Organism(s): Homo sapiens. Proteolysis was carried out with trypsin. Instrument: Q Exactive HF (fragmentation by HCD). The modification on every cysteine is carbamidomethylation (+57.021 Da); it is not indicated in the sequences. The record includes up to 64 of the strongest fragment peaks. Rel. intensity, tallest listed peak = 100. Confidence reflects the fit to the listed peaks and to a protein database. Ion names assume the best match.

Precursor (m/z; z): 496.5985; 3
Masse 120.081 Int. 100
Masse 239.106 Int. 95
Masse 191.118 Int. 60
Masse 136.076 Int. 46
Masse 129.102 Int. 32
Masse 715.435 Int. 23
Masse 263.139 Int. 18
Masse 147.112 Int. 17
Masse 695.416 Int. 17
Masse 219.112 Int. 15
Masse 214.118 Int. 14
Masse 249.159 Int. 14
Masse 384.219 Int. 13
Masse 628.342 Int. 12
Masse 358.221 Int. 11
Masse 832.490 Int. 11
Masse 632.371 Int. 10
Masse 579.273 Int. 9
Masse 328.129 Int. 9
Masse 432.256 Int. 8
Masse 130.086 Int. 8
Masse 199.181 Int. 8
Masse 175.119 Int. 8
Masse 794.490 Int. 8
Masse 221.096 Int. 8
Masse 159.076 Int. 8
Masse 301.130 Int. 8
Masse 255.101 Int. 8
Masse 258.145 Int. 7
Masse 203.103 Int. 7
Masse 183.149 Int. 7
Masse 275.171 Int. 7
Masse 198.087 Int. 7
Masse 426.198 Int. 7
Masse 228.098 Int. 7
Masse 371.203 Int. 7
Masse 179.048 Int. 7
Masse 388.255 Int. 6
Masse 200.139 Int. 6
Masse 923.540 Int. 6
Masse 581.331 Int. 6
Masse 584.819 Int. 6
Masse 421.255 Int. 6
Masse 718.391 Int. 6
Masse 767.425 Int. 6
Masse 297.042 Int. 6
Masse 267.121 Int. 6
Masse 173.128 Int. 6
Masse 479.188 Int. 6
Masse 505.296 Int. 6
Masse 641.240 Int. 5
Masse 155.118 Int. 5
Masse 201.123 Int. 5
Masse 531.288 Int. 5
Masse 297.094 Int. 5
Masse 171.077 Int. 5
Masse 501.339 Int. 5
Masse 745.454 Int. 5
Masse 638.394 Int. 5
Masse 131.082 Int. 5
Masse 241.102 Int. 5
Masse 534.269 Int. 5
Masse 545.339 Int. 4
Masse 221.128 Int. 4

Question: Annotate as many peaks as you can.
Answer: 147.112 = y1, 275.171 = y2, 388.255 = y3, 501.339 = y4, 638.394 = y5, 695.416 = y6, 794.490 = y7, 584.819 = y11(2+), 219.112 = b2, 129.102 = y1-H2O, 130.086 = y1-NH3, 258.145 = y2-NH3, 191.118 = a2, 421.255 = internal GHLI, 120.081 = imm(F)

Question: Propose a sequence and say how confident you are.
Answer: AFTGSTEVGHLIQK
Confidence: 0.99
Could also be: none

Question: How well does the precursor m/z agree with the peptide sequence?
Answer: Taking 496.5999 as the calculated m/z, the error equals -2.9 ppm.

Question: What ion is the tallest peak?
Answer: m/z 120.081: imm(F), the immonium ion of phenylalanine.

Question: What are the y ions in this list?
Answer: y1, y2, y3, y4, y5, y6, y7 and y11.

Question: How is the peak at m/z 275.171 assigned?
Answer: The peak at m/z 275.171 is y2: the last 2 residues (QK), charge 1+.